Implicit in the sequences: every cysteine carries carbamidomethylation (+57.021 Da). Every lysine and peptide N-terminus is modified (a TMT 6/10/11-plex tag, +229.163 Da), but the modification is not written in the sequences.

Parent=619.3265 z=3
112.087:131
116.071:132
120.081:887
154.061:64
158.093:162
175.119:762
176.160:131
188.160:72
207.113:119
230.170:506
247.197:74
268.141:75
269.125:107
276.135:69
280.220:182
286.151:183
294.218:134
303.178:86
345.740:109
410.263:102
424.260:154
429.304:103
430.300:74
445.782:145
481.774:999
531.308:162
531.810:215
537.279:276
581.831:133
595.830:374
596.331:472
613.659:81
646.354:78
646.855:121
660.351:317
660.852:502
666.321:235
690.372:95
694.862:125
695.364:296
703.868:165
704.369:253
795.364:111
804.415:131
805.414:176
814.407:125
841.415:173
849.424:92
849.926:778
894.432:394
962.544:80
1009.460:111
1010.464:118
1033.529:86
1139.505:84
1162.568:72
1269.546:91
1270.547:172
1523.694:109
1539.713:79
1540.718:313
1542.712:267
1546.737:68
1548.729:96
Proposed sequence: KMEDVEESFQR, probability 0.99
Modified residues: only the fixed ones
Formula: C74[13C]8H132N18[15N]2O26S
Monoisotopic mass: 1854.9551 Da
Mass error: +1.4 ppm
Matched intensity: 61%
Bond coverage: 9 of 10
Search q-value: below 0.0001
Residues the ladder does not order: M2-E3
Peaks accounted for: y1+ at 175.12 | y2+ at 303.18 | y4+ at 537.28 | y5+ at 666.32 | y6+ at 795.36 | y7+ at 894.43 | y8+ at 1009.46 | y10+ at 1269.55 | b1++ at 294.22 | b3++ at 424.26 | b4+ at 962.54 | b4++ at 481.77 | b5++ at 531.31 | b6++ at 595.83 | b7++ at 660.35 | b8++ at 703.87 | y1-NH3+ at 158.09 | y2-NH3+ at 286.15 | b8-H2O++ at 694.86 | int. FQ at 276.14 | imm R-NH3 at 112.09 | imm F at 120.08 | whole tag at 230.17 | b5++ isotope at 531.81 | b6++ isotope at 596.33 | b7++ isotope at 660.85 | b8++ isotope at 704.37 | y8+ isotope at 1010.46

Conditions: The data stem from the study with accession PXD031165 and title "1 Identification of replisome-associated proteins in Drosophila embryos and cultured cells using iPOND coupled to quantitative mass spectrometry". Species: Drosophila melanogaster. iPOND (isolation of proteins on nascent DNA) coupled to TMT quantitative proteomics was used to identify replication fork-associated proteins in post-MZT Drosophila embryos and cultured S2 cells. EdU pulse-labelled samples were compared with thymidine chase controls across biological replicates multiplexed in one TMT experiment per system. Conditions of this sample: extract: iPOND streptavidin pull-down of EdU-labelled nascent chromatin; multiplexed conditions: EdU pulse and thymidine chase replicates. Digestion of the proteins employed trypsin. The method of fragmentation was HCD.